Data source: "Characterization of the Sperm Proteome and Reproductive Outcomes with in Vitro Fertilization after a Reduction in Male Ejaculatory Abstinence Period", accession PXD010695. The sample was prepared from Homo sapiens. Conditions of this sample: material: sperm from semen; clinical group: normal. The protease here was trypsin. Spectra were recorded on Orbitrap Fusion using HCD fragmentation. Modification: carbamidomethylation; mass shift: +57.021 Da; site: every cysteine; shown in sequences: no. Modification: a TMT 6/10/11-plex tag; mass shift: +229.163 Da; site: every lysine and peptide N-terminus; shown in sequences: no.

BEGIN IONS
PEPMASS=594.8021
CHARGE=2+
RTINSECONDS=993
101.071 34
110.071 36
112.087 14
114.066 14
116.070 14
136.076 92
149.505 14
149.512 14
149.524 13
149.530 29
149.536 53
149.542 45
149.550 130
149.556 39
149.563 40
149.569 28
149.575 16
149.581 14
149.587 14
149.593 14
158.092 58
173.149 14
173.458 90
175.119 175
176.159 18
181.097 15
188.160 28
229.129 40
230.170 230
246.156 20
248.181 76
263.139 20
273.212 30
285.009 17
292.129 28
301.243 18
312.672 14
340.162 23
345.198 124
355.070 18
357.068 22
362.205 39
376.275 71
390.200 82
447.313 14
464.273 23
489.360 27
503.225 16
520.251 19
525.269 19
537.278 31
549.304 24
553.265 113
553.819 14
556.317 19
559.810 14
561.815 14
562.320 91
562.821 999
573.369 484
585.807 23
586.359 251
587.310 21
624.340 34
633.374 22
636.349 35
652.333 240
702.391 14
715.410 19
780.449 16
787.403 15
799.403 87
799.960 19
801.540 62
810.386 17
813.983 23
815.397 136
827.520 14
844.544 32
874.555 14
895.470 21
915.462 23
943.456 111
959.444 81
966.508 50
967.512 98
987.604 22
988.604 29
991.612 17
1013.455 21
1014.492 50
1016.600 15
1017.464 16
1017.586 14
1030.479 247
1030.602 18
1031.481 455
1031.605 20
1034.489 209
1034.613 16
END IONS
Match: CYVYQAR
Confidence in the match: highly likely
Modified residues: only the fixed ones
Chemical formula: C50[13C]4H82N13[15N]O14S
Theoretical neutral mass: 1187.5960 Da
Bonds covered: 6 of 6
Organism: Homo sapiens
Neutral mass: 1187.590 Da
Order not shown by the fragments: none
Peak annotations: b3 (652.333) | tag ion (230.170) | y1 (175.119) | b4 (815.397) | b2 (553.265) | b5 (943.456) | immonium Y (136.076) | y6 (799.403) | b1 (390.200) | y1-NH3 (158.092) | b6 (1014.492) | y2-NH3 (229.129) | a1 (362.205) | y5 (636.349) | a3 (624.340) | immonium Q (101.071) | y4 (537.278) | a5 (915.462) | y2 (246.156) | a2 (525.269) | y4-NH3 (520.251) | a4 (787.403) | immonium R-NH3 (112.087)